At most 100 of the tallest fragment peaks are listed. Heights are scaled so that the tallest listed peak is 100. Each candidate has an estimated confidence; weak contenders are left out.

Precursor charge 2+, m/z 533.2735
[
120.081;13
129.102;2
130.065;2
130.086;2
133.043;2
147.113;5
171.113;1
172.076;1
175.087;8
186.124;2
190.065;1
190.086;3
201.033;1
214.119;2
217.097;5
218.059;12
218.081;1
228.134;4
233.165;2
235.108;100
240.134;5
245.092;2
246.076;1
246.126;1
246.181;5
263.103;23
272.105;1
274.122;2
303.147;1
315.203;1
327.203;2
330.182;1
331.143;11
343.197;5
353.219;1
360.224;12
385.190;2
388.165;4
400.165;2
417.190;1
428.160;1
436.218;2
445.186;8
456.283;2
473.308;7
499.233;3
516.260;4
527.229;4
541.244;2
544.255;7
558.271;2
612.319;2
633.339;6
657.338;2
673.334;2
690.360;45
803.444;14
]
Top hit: DFIGC[Carbamidomethyl]LNVK
Confidence: 0.99
Modified residues: carbamidomethylation on C5
Precursor mass error: -0.0 ppm
Observed mass: 1064.532 Da
Order not shown by the fragments: D1-F2
Ion assignments: 147.113 (y1 +K), 246.181 (y2 +V), 360.224 (y3 +N), 473.308 (y4 +L), 633.339 (y5 +C[Carbamidomethyl]), 690.360 (y6 +G), 803.444 (y7 +I), 263.103 (b2 +DF), 129.102 (y1-H2O), 130.086 (y1-NH3), 343.197 (y3-NH3), 456.283 (y4-NH3), 673.334 (y6-NH3), 245.092 (b2-H2O), 235.108 (a2), 171.113 (int IG), 186.124 (int NV-CO), 190.065 (int GC[Carbamidomethyl]-CO), 214.119 (int NV), 218.059 (int GC[Carbamidomethyl]), 228.134 (int LN), 246.126 (int C[Carbamidomethyl]L-CO), 274.122 (int C[Carbamidomethyl]L), 327.203 (int LNV), 331.143 (int IGC[Carbamidomethyl]), 388.165 (int C[Carbamidomethyl]LN), 445.186 (int GC[Carbamidomethyl]LN), 120.081 (imm F), 133.043 (imm C(cam))

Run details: Fragmentation was carried out by HCD. These are synthetic peptides, not a digest.